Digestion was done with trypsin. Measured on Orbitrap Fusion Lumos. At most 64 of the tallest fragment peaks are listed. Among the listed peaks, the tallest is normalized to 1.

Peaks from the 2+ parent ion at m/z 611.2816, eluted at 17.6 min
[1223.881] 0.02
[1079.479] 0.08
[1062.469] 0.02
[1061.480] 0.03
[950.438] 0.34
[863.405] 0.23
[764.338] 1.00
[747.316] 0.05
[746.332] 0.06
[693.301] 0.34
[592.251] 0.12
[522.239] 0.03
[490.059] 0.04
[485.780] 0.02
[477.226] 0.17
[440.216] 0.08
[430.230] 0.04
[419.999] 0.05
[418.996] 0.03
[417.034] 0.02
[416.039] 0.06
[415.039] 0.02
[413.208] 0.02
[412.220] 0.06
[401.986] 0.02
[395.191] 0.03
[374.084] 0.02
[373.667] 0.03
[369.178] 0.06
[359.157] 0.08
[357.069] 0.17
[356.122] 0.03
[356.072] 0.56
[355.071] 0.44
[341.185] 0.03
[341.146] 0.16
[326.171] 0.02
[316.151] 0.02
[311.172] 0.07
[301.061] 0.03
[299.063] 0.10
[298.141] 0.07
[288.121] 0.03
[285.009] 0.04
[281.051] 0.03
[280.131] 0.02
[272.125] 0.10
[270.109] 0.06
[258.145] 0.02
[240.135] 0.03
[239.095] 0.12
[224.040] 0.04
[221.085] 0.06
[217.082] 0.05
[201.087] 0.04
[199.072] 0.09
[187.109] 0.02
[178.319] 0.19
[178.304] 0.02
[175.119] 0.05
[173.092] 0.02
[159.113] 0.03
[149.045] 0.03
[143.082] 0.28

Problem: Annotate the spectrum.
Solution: 175.119 is y1 +R; 477.226 is y3 +C(+71.04)Q; 592.251 is y4 +D; 693.301 is y5 +T; 764.338 is y6 +A; 863.405 is y7 +V; 950.438 is y8 +S; 1079.479 is y9 +E; 143.082 is b2 +AA; 272.125 is b3 +E; 359.157 is b4 +S; 746.332 is y6-H2O; 747.316 is y6-NH3; 373.667 is y6-H2O^2; 1061.480 is y9-H2O; 341.146 is b4-H2O; 440.216 is b5-H2O; 159.113 is internal-SV-CO; 173.092 is internal-AT; 187.109 is internal-SV; 199.072 is internal-ES-H2O; 201.087 is internal-AE; 217.082 is internal-ES; 240.135 is internal-SVA-H2O; 258.145 is internal-SVA; 270.109 is internal-AES-H2O; 288.121 is internal-AES; 298.141 is internal-ESV-H2O; 316.151 is internal-ESV

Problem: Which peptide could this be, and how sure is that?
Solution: AAESVATDC(+71.04)QR 0.99

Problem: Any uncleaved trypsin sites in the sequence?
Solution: None present.

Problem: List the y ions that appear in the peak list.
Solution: y1, y3, y4, y5, y6, y7, y8 and y9.